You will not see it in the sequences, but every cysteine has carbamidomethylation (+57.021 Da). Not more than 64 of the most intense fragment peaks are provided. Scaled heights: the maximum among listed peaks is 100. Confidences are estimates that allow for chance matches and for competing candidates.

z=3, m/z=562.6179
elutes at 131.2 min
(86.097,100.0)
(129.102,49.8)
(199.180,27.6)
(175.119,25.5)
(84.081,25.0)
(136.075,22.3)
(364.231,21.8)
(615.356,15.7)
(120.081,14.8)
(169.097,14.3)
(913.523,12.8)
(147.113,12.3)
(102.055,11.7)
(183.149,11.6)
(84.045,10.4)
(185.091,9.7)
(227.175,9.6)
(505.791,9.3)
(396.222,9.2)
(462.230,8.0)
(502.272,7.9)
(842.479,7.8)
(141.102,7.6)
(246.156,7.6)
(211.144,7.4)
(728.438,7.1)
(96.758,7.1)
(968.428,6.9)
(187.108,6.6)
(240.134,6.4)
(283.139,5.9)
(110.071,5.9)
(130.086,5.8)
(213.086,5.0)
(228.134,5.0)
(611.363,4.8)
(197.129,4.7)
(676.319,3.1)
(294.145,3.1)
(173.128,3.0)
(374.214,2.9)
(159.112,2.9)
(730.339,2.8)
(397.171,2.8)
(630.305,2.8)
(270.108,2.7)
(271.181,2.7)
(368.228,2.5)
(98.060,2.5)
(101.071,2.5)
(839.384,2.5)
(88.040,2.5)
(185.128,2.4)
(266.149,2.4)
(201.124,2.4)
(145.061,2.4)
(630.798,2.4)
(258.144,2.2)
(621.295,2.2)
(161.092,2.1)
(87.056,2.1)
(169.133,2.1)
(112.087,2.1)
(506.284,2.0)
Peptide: LLAEKYEYDVSEAR (confident)
Elemental formula: C75H116N18O26
Precursor mass error: +0.6 ppm
Intensity explained: 45%
Bond coverage: 8 of 13
Residues the ladder does not order: A3-E4, K5-Y6, D9-V10, S11-E12
Annotation:
* 84.045 = Imm-E-18
* 84.081 = Imm-K-17
* 86.097 = Imm-L/I
* 88.040 = Imm-D
* 102.055 = Imm-E
* 112.087 = Imm-R-17
* 136.075 = Imm-Y
* 175.119 = y1
* 199.180 = a2
* 227.175 = b2
* 246.156 = y2
* 462.230 = y4
* 621.295 = y10-18(2+)
* 630.305 = y10(2+)
* 676.319 = y6
* 730.339 = y12(2+)
* 839.384 = y7
* 968.428 = y8

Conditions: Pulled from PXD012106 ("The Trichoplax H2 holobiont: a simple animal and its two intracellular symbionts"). Origin (species): Trichoplax sp. H2. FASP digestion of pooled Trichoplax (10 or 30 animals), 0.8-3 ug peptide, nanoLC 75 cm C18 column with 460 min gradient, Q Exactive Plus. Experimental condition: material: whole animals. The proteins were cleaved with trypsin. Fragmented using HCD.